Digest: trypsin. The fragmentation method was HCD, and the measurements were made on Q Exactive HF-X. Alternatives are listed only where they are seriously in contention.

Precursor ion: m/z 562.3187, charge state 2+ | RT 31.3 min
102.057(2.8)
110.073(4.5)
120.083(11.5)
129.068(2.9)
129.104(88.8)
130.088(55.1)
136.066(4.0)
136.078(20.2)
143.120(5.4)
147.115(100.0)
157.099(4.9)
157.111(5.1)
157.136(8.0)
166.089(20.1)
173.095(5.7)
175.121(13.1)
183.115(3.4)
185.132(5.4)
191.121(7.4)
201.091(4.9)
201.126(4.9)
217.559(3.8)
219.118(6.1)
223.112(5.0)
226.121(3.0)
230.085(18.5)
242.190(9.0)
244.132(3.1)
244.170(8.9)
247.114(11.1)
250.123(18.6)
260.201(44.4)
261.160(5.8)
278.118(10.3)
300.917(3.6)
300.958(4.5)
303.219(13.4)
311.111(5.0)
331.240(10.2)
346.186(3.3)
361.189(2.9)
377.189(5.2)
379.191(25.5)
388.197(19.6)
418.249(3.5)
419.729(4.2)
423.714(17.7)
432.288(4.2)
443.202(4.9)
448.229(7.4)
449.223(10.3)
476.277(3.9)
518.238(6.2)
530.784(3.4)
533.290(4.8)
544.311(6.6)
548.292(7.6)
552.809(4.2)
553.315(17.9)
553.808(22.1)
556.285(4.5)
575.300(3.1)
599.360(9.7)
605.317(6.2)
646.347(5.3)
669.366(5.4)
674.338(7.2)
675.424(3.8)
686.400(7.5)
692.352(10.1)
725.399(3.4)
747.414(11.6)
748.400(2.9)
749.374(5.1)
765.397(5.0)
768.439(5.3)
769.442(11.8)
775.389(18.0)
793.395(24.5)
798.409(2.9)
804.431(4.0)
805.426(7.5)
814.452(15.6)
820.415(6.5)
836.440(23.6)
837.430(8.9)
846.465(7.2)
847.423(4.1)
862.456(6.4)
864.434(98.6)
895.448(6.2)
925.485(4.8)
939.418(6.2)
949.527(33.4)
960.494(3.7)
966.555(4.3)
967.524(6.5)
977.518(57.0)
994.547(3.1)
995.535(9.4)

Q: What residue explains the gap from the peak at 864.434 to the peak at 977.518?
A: Delta = 113.084; match: leucine or isoleucine (L/I) (residue mass 113.084).

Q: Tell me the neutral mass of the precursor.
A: The m/z less the proton mass (1.00728), all multiplied by 2, is 1122.623 Da.

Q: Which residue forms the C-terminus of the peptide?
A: K (lysine).

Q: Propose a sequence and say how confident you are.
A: RYEVGSTALK, very high

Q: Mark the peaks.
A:
102.057	immonium E
129.104	y1-H2O
130.088	y1-NH3
136.078	immonium Y
147.115	y1
157.099	int. VG
157.136	int. AL-CO
173.095	int. TA
185.132	int. AL
226.121	int. VGS-H2O
242.190	y2-H2O
244.132	int. VGS
260.201	y2
331.240	y3
388.197	b7-H2O++
423.714	b8-H2O++
432.288	y4
449.223	b3
548.292	b4
553.315	precursor-H2O++
553.808	precursor-NH3++
605.317	b5
674.338	b6-H2O
692.352	b6
765.397	a7
775.389	b7-H2O
793.395	b7
836.440	a8
864.434	b8
949.527	a9
960.494	b9-NH3
967.524	y9
977.518	b9